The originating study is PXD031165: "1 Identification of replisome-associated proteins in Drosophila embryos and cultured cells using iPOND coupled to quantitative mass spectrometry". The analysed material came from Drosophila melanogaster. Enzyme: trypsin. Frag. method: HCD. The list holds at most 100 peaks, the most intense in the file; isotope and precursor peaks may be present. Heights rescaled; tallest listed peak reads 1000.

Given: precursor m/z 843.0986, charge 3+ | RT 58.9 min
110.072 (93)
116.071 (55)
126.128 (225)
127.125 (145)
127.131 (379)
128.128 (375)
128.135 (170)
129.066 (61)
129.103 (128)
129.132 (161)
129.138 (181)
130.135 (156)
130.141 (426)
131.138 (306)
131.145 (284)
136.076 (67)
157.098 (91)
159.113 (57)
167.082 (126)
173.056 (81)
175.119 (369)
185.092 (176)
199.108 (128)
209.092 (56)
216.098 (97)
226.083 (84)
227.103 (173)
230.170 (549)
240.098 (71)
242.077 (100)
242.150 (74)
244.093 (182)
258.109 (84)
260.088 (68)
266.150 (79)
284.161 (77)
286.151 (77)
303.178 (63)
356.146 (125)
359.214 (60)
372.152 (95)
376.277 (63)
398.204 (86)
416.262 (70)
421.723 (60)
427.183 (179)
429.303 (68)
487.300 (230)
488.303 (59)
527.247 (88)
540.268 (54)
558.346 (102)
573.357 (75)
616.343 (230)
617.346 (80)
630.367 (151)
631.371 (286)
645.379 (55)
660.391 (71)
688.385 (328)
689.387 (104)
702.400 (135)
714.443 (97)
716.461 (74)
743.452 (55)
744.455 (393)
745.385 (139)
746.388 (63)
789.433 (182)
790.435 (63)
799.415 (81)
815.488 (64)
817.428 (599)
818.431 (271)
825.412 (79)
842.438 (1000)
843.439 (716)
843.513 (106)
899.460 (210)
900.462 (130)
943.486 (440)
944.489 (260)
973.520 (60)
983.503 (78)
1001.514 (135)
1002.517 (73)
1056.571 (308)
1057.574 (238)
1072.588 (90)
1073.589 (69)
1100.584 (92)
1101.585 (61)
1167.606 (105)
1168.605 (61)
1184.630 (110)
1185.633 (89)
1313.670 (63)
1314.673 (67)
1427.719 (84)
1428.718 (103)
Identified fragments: 175.119 y1, 303.178 y2, 416.262 y3, 487.300 y4, 616.343 y5, 745.385 y6, 421.723 y7++, 943.486 y8, 1056.571 y9, 1184.630 y10, 1313.670 y11, 1427.719 y12, 173.056 b2, 260.088 b3, 688.385 b5, 817.428 b6, 1001.514 b8, 1100.584 b9, 286.151 y2-NH3, 825.412 y7-NH3, 1167.606 y10-NH3, 242.077 b3-H2O, 799.415 b6-H2O, 983.503 b8-H2O, 660.391 a5, 789.433 a6, 973.520 a8, 1072.588 a9, 216.098 int. GSA, 266.150 int. PSV-H2O, 284.161 int. PSV, 356.146 int. PEE, 372.152 int. NEQ, 398.204 int. PSVN, 427.183 int. PEEA, 527.247 int. PSVNE, 540.268 int. PEEAL, 558.346 int. AK(+229.16)E, 573.357 int. GSAK(+229.16), 645.379 int. SAK(+229.16)E, 230.170 tag ion, 126.128 tag reporter, 127.125 tag reporter, 127.131 tag reporter, 128.128 tag reporter, 128.135 tag reporter, 129.132 tag reporter, 129.138 tag reporter, 130.135 tag reporter, 130.141 tag reporter, 131.138 tag reporter, 131.145 tag reporter, 488.303 y4 isotope, 617.346 y5 isotope, 689.387 b5 isotope, 746.388 y6 isotope, 790.435 a6 isotope, 818.431 b6 isotope, 944.489 y8 isotope, 1002.517 b8 isotope, 1057.574 y9 isotope, 1073.589 a9 isotope, 1101.585 b9 isotope, 1168.605 y10-NH3 isotope, 1185.633 y10 isotope, 1314.673 y11 isotope, 1428.718 y12 isotope
Top hit: DGSAK(+229.16)EPSVNEQLTPEEALQR
Posterior probability: 0.99
Modifications: a TMT 6/10/11-plex tag on K5
Elemental formula: C103[13C]4H176N29[15N]O40
Calculated mass: 2526.2765 Da
Mass error: -1.0 ppm
Intensity explained: 66%
Cleavages seen: 17 of 20
Residues whose order the peaks leave open: D1-G2, A4-K5, P7-S8